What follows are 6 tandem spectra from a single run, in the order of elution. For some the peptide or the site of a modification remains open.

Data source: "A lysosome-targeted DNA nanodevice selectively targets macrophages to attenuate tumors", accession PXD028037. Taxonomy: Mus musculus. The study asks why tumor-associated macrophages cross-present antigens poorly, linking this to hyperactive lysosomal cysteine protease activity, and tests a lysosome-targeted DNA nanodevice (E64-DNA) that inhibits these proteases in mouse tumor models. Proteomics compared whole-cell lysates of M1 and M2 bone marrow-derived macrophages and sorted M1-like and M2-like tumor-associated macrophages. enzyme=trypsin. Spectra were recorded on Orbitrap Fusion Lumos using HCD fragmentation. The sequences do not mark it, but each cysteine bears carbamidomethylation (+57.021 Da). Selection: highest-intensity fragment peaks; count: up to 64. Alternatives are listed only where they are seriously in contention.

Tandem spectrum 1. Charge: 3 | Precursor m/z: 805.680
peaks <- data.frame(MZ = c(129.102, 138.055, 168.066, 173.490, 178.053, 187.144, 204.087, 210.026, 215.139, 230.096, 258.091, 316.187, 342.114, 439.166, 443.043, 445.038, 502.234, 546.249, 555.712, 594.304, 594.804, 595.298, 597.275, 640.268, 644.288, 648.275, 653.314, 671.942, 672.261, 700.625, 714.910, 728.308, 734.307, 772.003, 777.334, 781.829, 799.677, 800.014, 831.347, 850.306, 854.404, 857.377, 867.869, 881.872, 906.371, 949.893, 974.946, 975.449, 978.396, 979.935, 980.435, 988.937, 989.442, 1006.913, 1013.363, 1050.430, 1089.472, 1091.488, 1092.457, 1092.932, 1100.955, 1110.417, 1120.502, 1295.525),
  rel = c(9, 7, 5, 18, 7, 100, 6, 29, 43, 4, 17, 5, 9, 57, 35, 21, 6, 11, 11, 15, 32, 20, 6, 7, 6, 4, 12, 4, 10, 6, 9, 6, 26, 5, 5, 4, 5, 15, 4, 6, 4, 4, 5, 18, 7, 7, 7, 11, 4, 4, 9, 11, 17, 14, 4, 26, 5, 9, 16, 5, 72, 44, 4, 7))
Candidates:
- TLTSGGHAEHEGKPYCNHPCY [99%]
Elemental formula: C102H147N31O34S2; Matched intensity: 61%; From protein: Cysteine-rich protein 1 (Crip1, P63254); Precursor neutral mass: 2414.018 Da
Assignments:
a2	187.14
b2	215.14
int PC-CO	230.10
int PC	258.09
b3	316.19
y2	342.11
y3	439.17
y8 2+	555.71
y10 2+	648.28
b13 2+	653.31
int PYCNH	672.26
y18 3+	700.63
y19 3+	734.31
y20 3+	772.00
precursor-H2O 3+	799.68
precursor-NH3 3+	800.01
y6	850.31
b9	854.40
y15 2+	949.89
y16 2+	978.40
b18-H2O 2+	979.94
b18-NH3 2+	980.44
b18 2+	988.94
b18 2+ isotope	989.44
y17 2+	1006.91
y7	1013.36
y18 2+	1050.43
y19 2+	1100.96
y8	1110.42
b11	1120.50
y10	1295.53

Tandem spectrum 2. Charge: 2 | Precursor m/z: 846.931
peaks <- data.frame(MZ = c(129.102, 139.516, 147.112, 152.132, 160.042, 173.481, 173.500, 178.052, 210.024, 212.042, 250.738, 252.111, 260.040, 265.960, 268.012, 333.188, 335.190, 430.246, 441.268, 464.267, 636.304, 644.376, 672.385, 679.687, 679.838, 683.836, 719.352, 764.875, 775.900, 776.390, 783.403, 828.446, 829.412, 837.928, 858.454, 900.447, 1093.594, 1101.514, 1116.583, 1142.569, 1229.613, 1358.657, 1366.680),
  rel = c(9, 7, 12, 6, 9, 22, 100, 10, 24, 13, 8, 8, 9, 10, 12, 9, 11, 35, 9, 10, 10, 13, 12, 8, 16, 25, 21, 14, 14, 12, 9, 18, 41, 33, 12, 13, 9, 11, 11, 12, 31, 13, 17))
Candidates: unassigned
Precursor neutral mass: 1691.847 Da

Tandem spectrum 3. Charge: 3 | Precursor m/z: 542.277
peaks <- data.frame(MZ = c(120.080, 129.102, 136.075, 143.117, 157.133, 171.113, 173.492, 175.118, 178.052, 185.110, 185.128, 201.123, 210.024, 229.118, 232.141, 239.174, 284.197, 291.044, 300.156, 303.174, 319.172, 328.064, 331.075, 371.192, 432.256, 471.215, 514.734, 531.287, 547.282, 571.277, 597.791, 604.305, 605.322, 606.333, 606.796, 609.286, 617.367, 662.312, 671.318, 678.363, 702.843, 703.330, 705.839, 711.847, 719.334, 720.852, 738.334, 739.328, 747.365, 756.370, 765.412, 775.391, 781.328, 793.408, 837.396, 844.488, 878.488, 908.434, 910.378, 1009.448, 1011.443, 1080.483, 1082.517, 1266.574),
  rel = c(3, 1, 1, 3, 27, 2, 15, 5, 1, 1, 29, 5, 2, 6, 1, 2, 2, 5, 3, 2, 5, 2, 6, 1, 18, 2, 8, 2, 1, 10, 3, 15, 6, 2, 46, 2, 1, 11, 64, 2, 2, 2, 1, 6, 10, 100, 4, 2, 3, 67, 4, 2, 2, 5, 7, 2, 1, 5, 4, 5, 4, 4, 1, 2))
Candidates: unknown
Precursor neutral mass: 1623.809 Da

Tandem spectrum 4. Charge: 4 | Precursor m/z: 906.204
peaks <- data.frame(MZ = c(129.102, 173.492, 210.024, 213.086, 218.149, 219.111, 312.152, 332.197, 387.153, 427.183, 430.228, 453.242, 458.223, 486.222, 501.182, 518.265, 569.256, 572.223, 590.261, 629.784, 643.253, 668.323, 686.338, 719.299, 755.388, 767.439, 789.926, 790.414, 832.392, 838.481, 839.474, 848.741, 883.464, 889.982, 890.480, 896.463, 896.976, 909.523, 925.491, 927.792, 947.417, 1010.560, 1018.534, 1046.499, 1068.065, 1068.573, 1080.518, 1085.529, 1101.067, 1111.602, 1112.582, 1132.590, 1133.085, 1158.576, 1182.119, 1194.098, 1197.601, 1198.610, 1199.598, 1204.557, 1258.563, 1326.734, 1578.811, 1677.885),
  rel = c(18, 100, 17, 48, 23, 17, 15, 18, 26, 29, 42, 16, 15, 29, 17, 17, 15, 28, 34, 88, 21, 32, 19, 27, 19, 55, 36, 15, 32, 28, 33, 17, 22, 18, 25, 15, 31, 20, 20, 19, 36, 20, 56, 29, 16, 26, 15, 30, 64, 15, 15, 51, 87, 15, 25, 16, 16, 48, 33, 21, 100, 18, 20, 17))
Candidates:
- GDVDVTVPKLEGELKGPSVDVEVPDVDLECPDAK picked at isotope +1 [90%]
Elemental formula: C156H254N38O58S; Matched intensity: 46%; From protein: AHNAK nucleoprotein (Ahnak, E9Q616); Precursor neutral mass: 3620.787 Da (M+1 peak)
Assignments:
y1-H2O	129.10
y2	218.15
b4	387.15
int PDVD	427.18
y4	430.23
a5	458.22
b5	486.22
b6-H2O	569.26
y5	590.26
y11 2+	629.78
b7-H2O	668.32
b7	686.34
y6	719.30
b22 3+	755.39
y7	832.39
y8	947.42
b20 2+	1018.53
y9	1046.50
b21 2+	1068.07
b21 2+ isotope	1068.57
b22 2+	1132.59
b22 2+ isotope	1133.09
b23 2+	1182.12
y11	1258.56

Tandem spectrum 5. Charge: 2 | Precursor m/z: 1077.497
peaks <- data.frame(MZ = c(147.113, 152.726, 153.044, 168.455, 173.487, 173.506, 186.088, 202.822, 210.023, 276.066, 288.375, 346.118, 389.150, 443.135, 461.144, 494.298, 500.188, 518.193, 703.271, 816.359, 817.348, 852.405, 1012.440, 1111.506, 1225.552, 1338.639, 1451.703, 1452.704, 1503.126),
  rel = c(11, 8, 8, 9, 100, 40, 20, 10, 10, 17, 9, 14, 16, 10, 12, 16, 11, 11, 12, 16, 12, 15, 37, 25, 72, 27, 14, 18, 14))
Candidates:
- GQCDLELINVCNEN[Deamidated]SLFK [70%]
- GQCDLELINVCN[Deamidated]ENSLFK [30%]
The fragments leave the site open.
Precursor neutral mass: 2152.979 Da
Assignments for the first candidate:
y1	147.11
b2	186.09
int CD	276.07
b3	346.12
int CDL	389.15
b4-H2O	443.14
b4	461.14
y4	494.30
int CDLE	518.19
b6	703.27
b7	816.36
y7	852.41
y8	1012.44
y9	1111.51
y10	1225.55
y11	1338.64
y12	1451.70
y12 isotope	1452.70

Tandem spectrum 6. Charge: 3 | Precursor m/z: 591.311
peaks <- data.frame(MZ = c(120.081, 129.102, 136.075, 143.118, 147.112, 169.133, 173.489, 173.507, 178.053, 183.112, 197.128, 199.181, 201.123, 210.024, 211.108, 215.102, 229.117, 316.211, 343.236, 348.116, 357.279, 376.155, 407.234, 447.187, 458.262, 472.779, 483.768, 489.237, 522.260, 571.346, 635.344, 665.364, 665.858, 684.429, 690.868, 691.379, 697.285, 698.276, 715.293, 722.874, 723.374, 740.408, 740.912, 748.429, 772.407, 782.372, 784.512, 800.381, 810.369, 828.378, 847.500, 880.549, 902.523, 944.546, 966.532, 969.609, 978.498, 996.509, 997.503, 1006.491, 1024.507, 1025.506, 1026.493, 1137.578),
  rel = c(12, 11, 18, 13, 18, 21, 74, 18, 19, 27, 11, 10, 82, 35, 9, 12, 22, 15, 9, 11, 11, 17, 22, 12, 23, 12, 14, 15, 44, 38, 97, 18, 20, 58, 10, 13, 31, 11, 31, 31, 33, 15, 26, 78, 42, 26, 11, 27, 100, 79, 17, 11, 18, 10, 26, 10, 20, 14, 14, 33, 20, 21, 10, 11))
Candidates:
- EVVDSYLPVILDM[Oxidation]IK and a sodium ion in place of a proton (+21.982 Da), position not fixed by the fragments [90%]
From protein: Prosaposin (Psap, Q61207); Precursor neutral mass: 1770.911 Da
Assignments:
y1-H2O	129.10
Imm-Y	136.08
y1	147.11
int PV-CO	169.13
int PV	197.13
a2	201.12
b2-H2O	211.11
b2	229.12
y3-CH4SO	343.24
int LDM[Oxidation]	376.16
y3	407.23
b4-H2O	447.19
y4-CH4SO	458.26
y8 2+	472.78
int ILDM[Oxidation]	489.24
y4	522.26
y5-CH4SO	571.35
y5	635.34
y6-CH4SO	684.43
b6-H2O	697.29
b6	715.29
y12 2+	722.87
y12 2+ isotope	723.37
y13-CH4SO 2+	740.41
y13-CH4SO 2+ isotope	740.91
y6	748.43
y13 2+	772.41
a7	800.38
b7-H2O	810.37
b7	828.38
y7	847.50
y8-CH4SO	880.55
y8	944.55
a9	996.51
b9-H2O	1006.49
b9	1024.51
b9 isotope	1025.51
b10	1137.58